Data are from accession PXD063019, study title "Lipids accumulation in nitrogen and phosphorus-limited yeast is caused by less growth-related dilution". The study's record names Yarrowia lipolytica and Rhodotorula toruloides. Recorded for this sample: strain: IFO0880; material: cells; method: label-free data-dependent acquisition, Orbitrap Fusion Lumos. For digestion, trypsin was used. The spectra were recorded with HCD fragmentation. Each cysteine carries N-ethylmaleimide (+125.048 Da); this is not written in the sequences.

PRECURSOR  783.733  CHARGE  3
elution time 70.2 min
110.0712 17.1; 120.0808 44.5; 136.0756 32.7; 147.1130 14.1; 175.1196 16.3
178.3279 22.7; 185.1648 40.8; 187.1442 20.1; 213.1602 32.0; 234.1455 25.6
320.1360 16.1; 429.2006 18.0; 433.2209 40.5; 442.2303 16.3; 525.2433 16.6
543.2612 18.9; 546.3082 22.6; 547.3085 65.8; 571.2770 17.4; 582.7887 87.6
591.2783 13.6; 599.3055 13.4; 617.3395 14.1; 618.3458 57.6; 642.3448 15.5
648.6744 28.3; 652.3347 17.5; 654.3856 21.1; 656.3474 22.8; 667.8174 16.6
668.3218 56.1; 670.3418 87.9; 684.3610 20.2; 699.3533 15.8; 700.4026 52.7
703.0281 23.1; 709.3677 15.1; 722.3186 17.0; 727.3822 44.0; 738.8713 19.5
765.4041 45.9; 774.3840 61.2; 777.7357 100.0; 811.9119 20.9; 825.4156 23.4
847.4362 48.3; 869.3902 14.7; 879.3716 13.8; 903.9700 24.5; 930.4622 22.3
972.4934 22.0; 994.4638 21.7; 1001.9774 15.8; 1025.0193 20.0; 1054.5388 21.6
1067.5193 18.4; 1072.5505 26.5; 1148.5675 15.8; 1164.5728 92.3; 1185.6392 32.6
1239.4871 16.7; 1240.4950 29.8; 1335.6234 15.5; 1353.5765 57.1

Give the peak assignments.
y1 (147.11) | y2 (234.15) | y6 (700.40) | y8 (930.46) | y9 (1067.52) | y10 (1164.57) | y10²⁺ (582.79) | y14²⁺ (811.91) | y15²⁺ (847.44) | y16²⁺ (903.97) | y17²⁺ (972.49) | y17³⁺ (648.67) | y18³⁺ (703.03) | b4 (543.26) | b5 (656.35) | b6 (727.38) | b9 (1072.55) | b10 (1185.64) | b14²⁺ (825.42) | b17²⁺ (1001.98) | b4-H2O (525.24) | b6-H2O (709.37) | b9-H2O (1054.54) | precursor-H2O³⁺ (777.74) | imm. H (110.07) | imm. F (120.08) | imm. Y (136.08)

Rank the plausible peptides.
ELYHLAPTFLPHDDPQQLSK, 99%